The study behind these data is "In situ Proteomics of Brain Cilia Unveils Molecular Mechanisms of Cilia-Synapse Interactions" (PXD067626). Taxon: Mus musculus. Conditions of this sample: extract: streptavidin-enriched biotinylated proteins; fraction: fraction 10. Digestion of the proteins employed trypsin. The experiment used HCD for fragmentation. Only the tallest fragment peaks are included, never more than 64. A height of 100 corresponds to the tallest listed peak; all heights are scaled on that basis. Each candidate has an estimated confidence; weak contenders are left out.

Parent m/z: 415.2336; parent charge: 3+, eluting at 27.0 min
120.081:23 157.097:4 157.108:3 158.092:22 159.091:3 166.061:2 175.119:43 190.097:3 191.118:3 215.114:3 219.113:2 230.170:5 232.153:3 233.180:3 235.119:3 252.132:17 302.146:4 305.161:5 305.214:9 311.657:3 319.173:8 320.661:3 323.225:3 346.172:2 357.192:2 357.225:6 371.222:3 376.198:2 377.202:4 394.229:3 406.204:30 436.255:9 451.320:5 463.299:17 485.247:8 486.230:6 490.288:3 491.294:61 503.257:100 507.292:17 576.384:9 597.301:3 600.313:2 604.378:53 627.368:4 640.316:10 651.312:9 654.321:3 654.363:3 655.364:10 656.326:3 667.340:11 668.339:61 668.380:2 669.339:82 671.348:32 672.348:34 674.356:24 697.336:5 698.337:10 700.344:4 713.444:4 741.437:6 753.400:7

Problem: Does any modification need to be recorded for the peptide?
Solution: Yes, the peptide carries a TMTpro tag on the N-terminus.

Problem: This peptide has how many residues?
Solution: Number of residues: 8.

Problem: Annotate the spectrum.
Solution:
175.119  y_1 +R
319.173  y_3 +SG
406.204  y_4 +S
503.257  y_5 +P
252.132  y_5++
640.316  y_6 +H
320.661  y_6++
753.400  y_7 +I
377.202  y_7++
491.294  b_1 +(+304.21)-W
604.378  b_2 +I
741.437  b_3 +H
371.222  b_3++
157.108  y_1-H2O
158.092  y_1-NH3
215.114  y_2-NH3
302.146  y_3-NH3
485.247  y_5-H2O
486.230  y_5-NH3
311.657  y_6-H2O++
463.299  a_1
576.384  a_2
713.444  a_3
235.119  int HP
159.091  immonium W
305.214  whole tag

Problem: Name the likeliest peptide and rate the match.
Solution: (+304.21)-WIHPSSGR - 99%